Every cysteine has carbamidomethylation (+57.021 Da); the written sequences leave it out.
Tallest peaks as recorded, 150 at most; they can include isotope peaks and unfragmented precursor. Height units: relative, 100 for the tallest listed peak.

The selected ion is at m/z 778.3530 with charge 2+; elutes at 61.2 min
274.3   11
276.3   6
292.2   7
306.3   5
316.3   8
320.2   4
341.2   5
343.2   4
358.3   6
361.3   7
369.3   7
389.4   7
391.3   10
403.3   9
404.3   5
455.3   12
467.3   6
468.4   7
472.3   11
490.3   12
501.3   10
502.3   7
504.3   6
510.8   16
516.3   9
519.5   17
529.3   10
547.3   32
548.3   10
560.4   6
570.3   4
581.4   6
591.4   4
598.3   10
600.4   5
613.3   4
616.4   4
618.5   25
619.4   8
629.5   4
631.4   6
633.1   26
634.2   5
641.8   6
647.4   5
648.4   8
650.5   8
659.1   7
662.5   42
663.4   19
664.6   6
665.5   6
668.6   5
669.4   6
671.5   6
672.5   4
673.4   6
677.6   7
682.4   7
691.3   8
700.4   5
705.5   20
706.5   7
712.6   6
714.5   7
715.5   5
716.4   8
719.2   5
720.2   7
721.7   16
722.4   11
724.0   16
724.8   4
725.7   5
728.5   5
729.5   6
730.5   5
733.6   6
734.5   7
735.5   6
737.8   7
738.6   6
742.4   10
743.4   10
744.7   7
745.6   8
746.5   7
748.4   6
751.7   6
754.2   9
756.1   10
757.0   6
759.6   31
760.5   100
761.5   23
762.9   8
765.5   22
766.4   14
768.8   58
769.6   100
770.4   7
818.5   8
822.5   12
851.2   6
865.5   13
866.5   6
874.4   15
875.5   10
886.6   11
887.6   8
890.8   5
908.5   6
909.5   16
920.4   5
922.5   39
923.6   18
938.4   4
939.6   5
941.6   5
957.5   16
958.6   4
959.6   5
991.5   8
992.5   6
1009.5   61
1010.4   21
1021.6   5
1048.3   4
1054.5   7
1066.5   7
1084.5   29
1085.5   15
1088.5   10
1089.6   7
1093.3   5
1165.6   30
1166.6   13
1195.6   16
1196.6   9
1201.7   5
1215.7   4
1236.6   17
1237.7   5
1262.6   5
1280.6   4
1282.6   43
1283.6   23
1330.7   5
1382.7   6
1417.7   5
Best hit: LCSWSGCSAGTITR (0.99)
Modified residues: only the fixed ones
Chemical formula: C63H102N20O22S2
Monoisotopic mass: 1554.6919 Da
Error: -0.3 ppm
Explained intensity: 33%
Source protein: Metalloendopeptidase (A0A8W8P5E3)
Matched peaks: 276.3 -> y2, 389.4 -> y3, 490.3 -> y4, 547.3 -> y5, 618.5 -> y6, 705.5 -> y7, 865.5 -> y8, 922.5 -> y9, 1009.5 -> y10, 1195.6 -> y11, 598.3 -> y11(2+), 1282.6 -> y12, 274.3 -> b2, 361.3 -> b3, 691.3 -> b6, 938.4 -> b8, 1066.5 -> b10, 1280.6 -> b12, 600.4 -> y6-H2O, 343.2 -> b3-H2O, 616.4 -> b5-H2O, 920.4 -> b8-H2O, 991.5 -> b9-H2O, 1262.6 -> b12-H2O, 529.3 -> y5-H2O or b4-H2O, 769.6 -> p-H2O(2+), 548.3 -> y5 M+1, 619.4 -> y6 M+1, 706.5 -> y7 M+1, 866.5 -> y8 M+1, 923.6 -> y9 M+1, 1010.4 -> y10 M+1, 1196.6 -> y11 M+1, 1283.6 -> y12 M+1

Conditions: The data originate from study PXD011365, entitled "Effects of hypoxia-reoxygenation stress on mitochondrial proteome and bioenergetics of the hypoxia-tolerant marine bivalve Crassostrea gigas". The sample is from Magallana gigas. Recorded for this sample: material: gill mitochondria; extract: phosphoprotein-enriched mitochondrial proteins. The sample was digested using trypsin. Peptides were fragmented with CID. Low-resolution MS/MS; allow 0.5 m/z on fragment masses.